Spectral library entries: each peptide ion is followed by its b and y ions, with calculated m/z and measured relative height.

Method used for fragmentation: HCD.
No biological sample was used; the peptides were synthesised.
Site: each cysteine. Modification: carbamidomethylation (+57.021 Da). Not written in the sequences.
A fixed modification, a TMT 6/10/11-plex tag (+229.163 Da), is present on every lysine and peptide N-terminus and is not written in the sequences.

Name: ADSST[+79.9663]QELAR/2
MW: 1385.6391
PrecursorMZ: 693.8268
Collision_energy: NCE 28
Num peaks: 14
175.119 50 y1+
246.156 21 y2+
301.207 16 b1+
359.240 48 y3+
416.234 80 b2+
488.283 20 y4+
503.266 9 b3+
590.298 10 b4+
616.341 100 y5+
971.419 26 y8+
1028.413 19 b7+
1086.446 6 y9+
1141.498 13 b8+
1212.535 11 b9+

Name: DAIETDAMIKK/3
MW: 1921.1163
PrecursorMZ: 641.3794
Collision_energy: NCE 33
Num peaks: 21
345.197 15 b1+
367.270 6 y2++
376.276 17 y1+
416.234 10 b2+
423.812 7 y3++
489.333 6 y4++
524.851 100 y5++
529.318 10 b3+
582.365 6 y6++
632.889 19 y7++
658.361 9 b4+
697.410 13 y8++
733.534 7 y2+
753.952 11 y9++
759.409 4 b5+
773.931 11 b10++
789.470 14 y10++
846.618 2 y3+
874.436 39 b6+
945.473 5 b7+
1076.513 2 b8+

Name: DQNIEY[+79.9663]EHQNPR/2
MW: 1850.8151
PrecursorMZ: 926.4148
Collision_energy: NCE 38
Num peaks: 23
175.119 22 y1+
272.172 94 y2+
345.197 100 b1+
386.215 36 y3+
473.256 37 b2+
514.273 26 y4+
587.299 70 b3+
651.332 59 y5+
669.782 11 b8++
700.383 37 b4+
733.811 19 b9++
780.375 14 y6+
790.833 20 b10++
829.425 51 b5+
839.359 6 b11++
1023.404 19 y7+
1072.455 29 b6+
1152.447 14 y8+
1201.498 29 b7+
1265.531 12 y9+
1338.557 10 b8+
1379.574 8 y10+
1580.658 8 b10+

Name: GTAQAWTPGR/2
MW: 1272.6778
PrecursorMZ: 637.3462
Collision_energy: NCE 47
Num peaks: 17
175.119 60 y1+
232.140 5 y2+
287.192 21 b1+
329.193 60 y3+
388.239 32 b2+
430.241 10 y4+
459.276 44 b3+
587.335 100 b4+
616.320 6 y5+
658.372 60 b5+
687.357 7 y6+
815.416 2 y7+
844.451 8 b6+
886.453 4 y8+
945.499 2 b7+
987.501 2 y9+
1099.573 2 b9+

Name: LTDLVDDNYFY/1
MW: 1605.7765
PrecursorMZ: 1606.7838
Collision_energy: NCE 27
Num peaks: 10
343.254 6 b1+
444.302 10 b2+
559.329 48 b3+
672.413 28 b4+
771.481 52 b5+
886.508 71 b6+
1001.535 100 b7+
1115.578 46 b8+
1278.641 90 b9+
1425.710 87 b10+

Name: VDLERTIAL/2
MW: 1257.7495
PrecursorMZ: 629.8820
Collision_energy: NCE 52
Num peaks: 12
132.102 11 y1+
203.139 9 y2+
287.190 9 y5++
329.239 21 b1+
421.750 4 b5++
444.266 100 b2+
557.350 27 b3+
573.372 5 y5+
686.392 17 b4+
702.414 9 y6+
815.499 5 y7+
930.525 1 y8+

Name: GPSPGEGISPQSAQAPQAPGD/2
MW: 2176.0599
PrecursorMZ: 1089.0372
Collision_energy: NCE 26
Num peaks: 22
191.066 2 y2+
287.192 2 b1+
288.119 97 y3+
359.156 41 y4+
471.276 13 b3+
487.215 1 y5+
584.267 100 y6+
655.305 20 y7+
754.393 9 b6+
783.363 3 y8+
811.415 3 b7+
924.499 25 b8+
1011.531 32 b9+
1166.544 3 y12+
1236.642 7 b11+
1253.576 1 y13+
1323.674 4 b12+
1394.711 9 b13+
1522.770 15 b14+
1593.807 42 b15+
1818.918 2 b17+
1889.955 4 b18+

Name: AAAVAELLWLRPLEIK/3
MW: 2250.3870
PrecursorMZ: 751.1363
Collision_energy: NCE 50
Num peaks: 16
301.207 66 b1+
372.244 67 b2+
376.276 37 y1+
443.282 90 b3+
489.360 22 y2+
542.350 68 b4+
613.387 60 b5+
618.402 13 y3+
731.486 6 y4+
742.430 100 b6+
828.539 21 y5+
855.514 31 b7+
968.598 10 b8+
984.640 1 y6+
1097.724 1 y7+
1283.804 2 y8+

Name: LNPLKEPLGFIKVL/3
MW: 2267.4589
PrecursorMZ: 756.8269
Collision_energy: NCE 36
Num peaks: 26
231.170 6 y2+
343.254 45 b1+
457.297 55 b2+
512.850 39 b5++
554.350 3 b3+
558.373 3 y8++
577.371 100 b6++
588.428 27 y3+
625.897 21 b7++
667.434 12 b4+
682.439 33 b8++
701.512 15 y4+
710.950 21 b9++
784.484 27 b10++
801.523 15 y10++
841.026 18 b11++
848.581 12 y5+
858.065 3 y11++
905.602 42 y6+
906.592 61 y12++
963.613 33 y13++
1018.686 6 y7+
1024.692 6 b5+
1115.739 52 y8+
1153.734 9 b6+
1244.782 12 y9+

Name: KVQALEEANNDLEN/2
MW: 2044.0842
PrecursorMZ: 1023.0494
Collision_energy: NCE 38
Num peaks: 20
133.061 6 y1+
262.103 4 y2+
375.187 1 y3+
587.428 43 b1+
628.884 100 b7++
664.403 49 b8++
686.497 19 b2+
721.424 31 b9++
778.446 13 b10++
814.555 27 b3+
835.959 66 b11++
885.592 26 b4+
892.501 3 b12++
957.023 2 b13++
998.676 19 b5+
1127.719 21 b6+
1256.761 19 b7+
1327.799 7 b8+
1441.842 3 b9+
1670.911 2 b11+

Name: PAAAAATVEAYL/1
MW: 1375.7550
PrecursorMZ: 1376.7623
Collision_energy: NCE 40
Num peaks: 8
327.223 4 b1+
398.260 81 b2+
469.297 100 b3+
540.334 87 b4+
611.371 75 b5+
682.409 36 b6+
783.456 19 b7+
882.525 5 b8+